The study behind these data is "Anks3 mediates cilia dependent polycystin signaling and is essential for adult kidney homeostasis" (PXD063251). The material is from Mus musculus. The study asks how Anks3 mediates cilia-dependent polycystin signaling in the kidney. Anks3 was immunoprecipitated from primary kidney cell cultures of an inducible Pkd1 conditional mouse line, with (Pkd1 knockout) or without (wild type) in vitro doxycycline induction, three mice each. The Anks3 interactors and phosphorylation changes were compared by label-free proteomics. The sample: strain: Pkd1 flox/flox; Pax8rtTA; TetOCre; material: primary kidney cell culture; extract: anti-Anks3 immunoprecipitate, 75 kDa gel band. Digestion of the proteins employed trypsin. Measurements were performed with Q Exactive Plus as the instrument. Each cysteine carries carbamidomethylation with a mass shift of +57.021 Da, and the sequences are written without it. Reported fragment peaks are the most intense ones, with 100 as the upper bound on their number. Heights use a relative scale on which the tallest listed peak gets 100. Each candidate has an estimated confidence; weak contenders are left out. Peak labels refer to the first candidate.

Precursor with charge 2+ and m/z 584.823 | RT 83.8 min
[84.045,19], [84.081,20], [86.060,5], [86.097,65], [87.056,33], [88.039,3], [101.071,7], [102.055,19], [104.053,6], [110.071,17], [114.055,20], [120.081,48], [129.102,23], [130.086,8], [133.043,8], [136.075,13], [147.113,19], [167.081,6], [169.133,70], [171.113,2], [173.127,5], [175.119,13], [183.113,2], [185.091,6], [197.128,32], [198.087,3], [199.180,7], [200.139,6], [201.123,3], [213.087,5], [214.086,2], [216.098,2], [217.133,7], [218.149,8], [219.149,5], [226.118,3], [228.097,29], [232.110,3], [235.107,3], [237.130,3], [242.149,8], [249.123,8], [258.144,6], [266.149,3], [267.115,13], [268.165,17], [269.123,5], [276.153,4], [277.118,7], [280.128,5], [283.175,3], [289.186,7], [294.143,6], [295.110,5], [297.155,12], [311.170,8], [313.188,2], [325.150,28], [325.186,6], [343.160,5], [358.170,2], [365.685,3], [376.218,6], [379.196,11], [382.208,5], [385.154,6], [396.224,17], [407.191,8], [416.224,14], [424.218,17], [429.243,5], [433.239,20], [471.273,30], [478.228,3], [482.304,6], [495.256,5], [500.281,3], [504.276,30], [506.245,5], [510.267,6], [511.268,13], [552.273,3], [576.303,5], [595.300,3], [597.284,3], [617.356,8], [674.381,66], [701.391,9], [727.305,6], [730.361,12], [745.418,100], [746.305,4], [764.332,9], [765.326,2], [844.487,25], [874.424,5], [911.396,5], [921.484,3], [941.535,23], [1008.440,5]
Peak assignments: 147.113 = y1, 218.149 = y2, 289.186 = y3, 376.218 = y4, 433.239 = y5, 504.276 = y6, 617.356 = y7, 674.381 = y8, 745.418 = y9, 844.487 = y10, 941.535 = y11, 471.273 = y11(2+), 114.055 = b1, 228.097 = b2, 325.150 = b3, 424.218 = b4, 495.256 = b5, 552.273 = b6, 129.102 = y1-H2O, 130.086 = y1-NH3, 200.139 = y2-H2O, 201.123 = y2-NH3, 407.191 = b4-NH3, 478.228 = b5-NH3, 86.060 = a1, 297.155 = a3, 396.224 = a4, 576.303 = p-NH3(2+), 169.133 = int PV-CO, 171.113 = int VA, 197.128 = int PV, 198.087 = int AGS-H2O, 216.098 = int AGS, 242.149 = int AGI, 268.165 = int PVA, 311.170 = int NPV, 313.188 = int AGIA, 325.186 = int PVAG, 382.208 = int NPVA, 84.081 = K-NH3 immonium, 86.097 = L/I immonium, 87.056 = N immonium
Ranking:
* (+42.01)-ANPVAGIAGSAAK | 99%
Mods: acetylation on the N-terminus | Monoisotopic mass: 1167.6248 Da | Share of listed intensity explained: 66% | Protein: GAS2-like protein 1 (Gas2l1, Q8JZP9) | Species: Mus musculus | Measured neutral mass: 1167.631 Da | Order taken from the database: none